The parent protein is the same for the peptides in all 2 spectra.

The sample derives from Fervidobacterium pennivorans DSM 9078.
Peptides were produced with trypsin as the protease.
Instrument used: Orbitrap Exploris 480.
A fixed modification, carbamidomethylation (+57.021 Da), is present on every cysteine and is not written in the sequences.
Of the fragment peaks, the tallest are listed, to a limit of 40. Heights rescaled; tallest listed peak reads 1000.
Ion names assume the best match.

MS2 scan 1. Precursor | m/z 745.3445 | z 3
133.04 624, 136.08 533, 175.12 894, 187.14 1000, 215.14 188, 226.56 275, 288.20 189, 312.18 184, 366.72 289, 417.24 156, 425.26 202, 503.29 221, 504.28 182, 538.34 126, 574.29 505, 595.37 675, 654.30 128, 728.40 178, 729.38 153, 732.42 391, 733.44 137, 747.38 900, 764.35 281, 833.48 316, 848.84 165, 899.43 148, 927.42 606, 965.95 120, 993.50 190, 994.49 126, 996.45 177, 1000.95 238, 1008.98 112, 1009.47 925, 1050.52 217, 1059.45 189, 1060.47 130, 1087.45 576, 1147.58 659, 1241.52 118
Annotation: 175.12 [y1 +R]; 312.18 [y2 +H]; 425.26 [y3 +I]; 538.34 [y4 +I]; 595.37 [y5 +G]; 732.42 [y6 +H]; 366.72 [y6 2+]; 833.48 [y7 +T]; 417.24 [y7 2+]; 993.50 [y8 +C]; 1050.52 [y9 +G]; 1147.58 [y10 +P]; 574.29 [y10 2+]; 654.30 [y11 2+ +C]; 764.35 [b6]; 927.42 [b7 +Y]; 1087.45 [b8 +C]; 1241.52 [b10 +PG]; 848.84 [b14 2+]; 899.43 [a7]; 1059.45 [a8]; 133.04 [imm. C(cam)]; 136.08 [imm. Y]
Candidate peptides:
#1 TEREFTYCPGCTHGIIHR | confident

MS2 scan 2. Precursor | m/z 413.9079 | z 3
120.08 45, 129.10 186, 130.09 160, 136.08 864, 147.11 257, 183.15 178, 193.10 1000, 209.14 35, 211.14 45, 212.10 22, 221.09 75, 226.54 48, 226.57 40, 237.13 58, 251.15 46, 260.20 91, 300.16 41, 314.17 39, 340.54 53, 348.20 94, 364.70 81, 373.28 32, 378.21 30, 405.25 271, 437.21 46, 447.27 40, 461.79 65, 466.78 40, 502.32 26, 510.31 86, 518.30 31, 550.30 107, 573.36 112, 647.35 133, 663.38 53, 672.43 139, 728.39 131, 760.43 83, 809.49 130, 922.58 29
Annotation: 147.11 [y1 +K]; 260.20 [y2 +I]; 373.28 [y3 +I]; 502.32 [y4 +E]; 573.36 [y5 +A]; 672.43 [y6 +V]; 809.49 [y7 +H]; 405.25 [y7 2+]; 922.58 [y8 +L]; 461.79 [y8 2+]; 510.31 [y9 2+ +P]; 340.54 [y9 3+]; 221.09 [b2 +GY]; 129.10 [y1-H2O]; 130.09 [y1-NH3]; 193.10 [a2]; 183.15 [internal PL-CO]; 209.14 [internal HV-CO]; 211.14 [internal PL]; 237.13 [internal HV]; 251.15 [internal LH]; 300.16 [internal VAE]; 314.17 [internal AEI]; 348.20 [internal PLH]; 437.21 [internal HVAE]; 447.27 [internal PLHV]; 518.30 [internal PLHVA]; 647.35 [internal PLHVAE]; 136.08 [imm. Y]
Candidate peptides:
#1 GYPLHVAEIIK | confident

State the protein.
2-oxoacid:ferredoxin oxidoreductase, beta subunit (Ferpe_0350, H9UAE8).

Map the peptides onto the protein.
TEREFTYCPGCTHGIIHR (14-31), GYPLHVAEIIK (157-167).

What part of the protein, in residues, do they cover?
Covered: 29 of 251 residues = 12%.